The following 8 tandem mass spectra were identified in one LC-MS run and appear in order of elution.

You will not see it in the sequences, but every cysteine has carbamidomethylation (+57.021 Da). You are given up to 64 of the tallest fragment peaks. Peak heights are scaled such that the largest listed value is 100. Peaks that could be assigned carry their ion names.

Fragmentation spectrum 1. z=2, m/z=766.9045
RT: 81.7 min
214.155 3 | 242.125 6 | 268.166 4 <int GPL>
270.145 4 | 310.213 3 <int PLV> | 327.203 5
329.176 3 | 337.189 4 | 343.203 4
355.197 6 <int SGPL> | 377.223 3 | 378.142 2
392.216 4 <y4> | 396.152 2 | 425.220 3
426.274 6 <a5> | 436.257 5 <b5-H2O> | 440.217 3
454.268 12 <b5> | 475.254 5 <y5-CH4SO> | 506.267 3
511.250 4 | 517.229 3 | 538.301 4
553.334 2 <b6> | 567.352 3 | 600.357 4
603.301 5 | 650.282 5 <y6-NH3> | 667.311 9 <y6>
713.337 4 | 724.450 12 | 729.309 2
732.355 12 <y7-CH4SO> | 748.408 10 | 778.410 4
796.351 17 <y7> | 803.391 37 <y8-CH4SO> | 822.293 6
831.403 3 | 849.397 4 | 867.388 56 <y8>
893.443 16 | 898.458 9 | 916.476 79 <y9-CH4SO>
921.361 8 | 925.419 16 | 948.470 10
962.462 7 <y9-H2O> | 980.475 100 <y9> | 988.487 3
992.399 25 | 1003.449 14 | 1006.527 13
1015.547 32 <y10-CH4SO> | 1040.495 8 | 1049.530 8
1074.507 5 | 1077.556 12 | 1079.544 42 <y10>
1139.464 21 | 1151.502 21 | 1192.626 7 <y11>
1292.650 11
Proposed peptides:
* VSGPLVLAEQM(ox)SGTK - 0.99
Probably mixed in: QLSQALDTSNVMVK (2+), giving y3 377.22, y7 778.41, y8 893.44, y9 1006.53, y12 1292.65

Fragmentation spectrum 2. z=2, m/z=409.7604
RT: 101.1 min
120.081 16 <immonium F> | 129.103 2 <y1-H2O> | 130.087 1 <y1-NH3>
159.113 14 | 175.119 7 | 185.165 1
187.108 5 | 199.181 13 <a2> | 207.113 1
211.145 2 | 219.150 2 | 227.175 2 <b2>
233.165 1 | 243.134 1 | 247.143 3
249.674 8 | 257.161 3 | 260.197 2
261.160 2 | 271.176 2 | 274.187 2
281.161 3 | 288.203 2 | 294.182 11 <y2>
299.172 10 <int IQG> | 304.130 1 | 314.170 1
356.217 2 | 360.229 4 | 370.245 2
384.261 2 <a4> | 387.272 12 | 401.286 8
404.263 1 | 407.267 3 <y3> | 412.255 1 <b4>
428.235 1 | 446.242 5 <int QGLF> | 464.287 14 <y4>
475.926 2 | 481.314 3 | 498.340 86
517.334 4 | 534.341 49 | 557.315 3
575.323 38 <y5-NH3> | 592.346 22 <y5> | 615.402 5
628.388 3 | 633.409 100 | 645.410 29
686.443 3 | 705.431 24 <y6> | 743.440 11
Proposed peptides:
* LIQGLFK - 0.99

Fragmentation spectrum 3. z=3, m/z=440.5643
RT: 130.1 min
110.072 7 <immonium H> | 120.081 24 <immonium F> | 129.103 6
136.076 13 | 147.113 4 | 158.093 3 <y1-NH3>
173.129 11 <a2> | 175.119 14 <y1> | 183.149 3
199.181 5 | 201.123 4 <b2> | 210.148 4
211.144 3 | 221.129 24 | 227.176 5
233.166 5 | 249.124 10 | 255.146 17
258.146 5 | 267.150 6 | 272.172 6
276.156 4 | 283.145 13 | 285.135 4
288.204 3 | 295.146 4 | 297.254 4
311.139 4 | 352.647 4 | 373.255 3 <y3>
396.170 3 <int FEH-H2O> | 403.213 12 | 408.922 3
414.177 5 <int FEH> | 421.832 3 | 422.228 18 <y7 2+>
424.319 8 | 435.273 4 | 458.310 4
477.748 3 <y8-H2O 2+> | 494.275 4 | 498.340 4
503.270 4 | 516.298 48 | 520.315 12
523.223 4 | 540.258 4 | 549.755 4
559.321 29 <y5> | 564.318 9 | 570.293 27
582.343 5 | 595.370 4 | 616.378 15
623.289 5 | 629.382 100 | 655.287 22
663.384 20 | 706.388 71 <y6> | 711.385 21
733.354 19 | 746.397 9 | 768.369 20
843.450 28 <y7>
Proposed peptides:
* SLFEHFGEVVR - 0.99

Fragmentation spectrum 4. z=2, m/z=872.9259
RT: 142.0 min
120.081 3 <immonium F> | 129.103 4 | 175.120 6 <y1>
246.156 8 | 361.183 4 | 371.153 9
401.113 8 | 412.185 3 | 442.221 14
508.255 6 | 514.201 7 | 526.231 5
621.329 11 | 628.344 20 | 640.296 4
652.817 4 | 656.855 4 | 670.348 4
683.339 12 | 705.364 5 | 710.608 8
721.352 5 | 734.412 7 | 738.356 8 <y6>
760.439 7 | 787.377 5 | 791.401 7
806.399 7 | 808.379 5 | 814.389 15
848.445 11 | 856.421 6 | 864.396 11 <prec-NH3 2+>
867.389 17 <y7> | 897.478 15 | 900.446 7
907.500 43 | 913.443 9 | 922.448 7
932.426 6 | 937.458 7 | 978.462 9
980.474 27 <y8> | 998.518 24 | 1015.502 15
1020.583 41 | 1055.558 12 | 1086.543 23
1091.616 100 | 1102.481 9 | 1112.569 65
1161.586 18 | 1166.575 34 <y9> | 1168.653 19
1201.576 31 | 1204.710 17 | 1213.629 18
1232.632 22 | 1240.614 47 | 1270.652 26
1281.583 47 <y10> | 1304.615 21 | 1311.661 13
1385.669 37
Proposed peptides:
* STFKDWLENQYASR - 0.90

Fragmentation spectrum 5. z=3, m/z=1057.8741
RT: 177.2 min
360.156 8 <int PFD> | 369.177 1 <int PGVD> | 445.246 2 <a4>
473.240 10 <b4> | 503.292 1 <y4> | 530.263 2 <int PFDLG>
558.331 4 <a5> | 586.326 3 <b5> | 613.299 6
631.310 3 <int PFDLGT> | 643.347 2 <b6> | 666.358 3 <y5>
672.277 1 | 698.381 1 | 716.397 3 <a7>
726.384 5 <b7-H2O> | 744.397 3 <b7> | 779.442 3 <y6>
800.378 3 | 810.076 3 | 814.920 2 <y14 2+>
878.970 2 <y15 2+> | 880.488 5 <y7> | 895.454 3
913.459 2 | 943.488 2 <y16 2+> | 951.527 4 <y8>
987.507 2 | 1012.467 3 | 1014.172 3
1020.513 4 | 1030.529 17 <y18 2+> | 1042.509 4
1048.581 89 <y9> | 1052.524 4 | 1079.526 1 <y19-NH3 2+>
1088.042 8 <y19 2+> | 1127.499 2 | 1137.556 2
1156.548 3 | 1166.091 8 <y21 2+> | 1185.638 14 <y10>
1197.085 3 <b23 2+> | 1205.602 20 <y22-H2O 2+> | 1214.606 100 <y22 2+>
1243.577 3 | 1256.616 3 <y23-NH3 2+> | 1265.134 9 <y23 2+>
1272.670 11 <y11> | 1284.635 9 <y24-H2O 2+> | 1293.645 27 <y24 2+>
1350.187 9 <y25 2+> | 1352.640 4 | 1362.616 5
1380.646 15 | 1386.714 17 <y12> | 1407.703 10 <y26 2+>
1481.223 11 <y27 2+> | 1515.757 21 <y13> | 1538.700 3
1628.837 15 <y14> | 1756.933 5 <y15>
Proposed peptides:
* LPFDLGTPGVDSSEKLENSHPATLYQTVR - 0.99

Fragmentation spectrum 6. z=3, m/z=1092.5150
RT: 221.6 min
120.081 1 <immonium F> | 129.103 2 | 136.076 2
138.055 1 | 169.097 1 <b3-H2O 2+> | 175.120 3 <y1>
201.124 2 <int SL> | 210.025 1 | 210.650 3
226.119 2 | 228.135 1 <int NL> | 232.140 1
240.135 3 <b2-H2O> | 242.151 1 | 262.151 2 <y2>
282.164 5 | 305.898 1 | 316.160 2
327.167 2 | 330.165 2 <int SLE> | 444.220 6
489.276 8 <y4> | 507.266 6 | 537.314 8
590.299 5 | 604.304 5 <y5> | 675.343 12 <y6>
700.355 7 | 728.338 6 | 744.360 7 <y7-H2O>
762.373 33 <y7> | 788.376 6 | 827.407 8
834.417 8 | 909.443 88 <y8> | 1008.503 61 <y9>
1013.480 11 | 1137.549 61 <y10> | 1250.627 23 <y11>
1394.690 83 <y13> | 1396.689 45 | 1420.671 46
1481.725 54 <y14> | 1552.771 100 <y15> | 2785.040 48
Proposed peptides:
* EKPFDGSSASVSSSLDEASGSLEVFSADNLSR - 0.90

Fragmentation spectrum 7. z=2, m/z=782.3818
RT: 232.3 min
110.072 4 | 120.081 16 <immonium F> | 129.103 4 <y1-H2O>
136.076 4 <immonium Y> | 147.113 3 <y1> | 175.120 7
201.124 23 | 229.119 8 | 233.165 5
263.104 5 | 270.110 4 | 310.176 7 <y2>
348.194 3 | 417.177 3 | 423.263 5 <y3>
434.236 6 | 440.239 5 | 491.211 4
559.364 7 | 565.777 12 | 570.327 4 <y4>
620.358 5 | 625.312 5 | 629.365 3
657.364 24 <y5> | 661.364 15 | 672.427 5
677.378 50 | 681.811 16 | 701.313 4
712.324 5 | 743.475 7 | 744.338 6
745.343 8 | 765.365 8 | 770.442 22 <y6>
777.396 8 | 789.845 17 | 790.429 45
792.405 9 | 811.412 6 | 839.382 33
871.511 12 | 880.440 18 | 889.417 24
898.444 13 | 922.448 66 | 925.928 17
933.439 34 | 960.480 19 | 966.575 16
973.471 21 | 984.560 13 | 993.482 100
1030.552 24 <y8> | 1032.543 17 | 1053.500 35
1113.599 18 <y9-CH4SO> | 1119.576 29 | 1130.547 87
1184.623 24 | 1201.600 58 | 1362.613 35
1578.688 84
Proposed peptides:
* NSNAM(ox)M(ox)LLSFLYK - 0.90

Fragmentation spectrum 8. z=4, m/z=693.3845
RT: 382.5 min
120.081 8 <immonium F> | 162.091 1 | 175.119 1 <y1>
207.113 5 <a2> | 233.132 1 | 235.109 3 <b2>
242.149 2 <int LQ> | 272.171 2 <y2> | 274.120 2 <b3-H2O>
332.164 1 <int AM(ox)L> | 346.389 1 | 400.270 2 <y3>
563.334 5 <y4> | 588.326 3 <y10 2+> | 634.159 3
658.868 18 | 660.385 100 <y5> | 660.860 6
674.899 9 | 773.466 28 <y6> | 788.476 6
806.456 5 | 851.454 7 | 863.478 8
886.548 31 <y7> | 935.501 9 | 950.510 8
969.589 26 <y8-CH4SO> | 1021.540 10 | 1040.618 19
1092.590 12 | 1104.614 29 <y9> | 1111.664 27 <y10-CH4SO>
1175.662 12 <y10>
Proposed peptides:
* FSGASLLNHAVASVLQAAM(ox)LIPYKPR - 0.90

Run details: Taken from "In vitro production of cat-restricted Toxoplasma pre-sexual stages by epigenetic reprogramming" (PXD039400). Species in the dataset: Homo sapiens and Toxoplasma gondii RH. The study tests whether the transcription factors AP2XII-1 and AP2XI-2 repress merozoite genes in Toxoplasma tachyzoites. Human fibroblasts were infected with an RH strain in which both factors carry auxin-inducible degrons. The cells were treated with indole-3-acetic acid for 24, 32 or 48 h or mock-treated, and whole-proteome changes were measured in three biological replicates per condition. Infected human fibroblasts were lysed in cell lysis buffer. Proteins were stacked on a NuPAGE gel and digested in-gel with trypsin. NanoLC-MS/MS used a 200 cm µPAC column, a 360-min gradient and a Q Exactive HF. Sample details: strain: RH AP2XII-1 mAID / AP2XI-2 mAID; material: infected human foreskin fibroblast cells; genotype: AP2XII-1 and AP2XI-2 conditional double knockdown (auxin-inducible degron); treatment: indole-3-acetic acid (AP2 depletion); time: 48 h; medium: DMEM with 10% fetal bovine serum. Digestion was done with trypsin. The instrument was Q Exactive HF.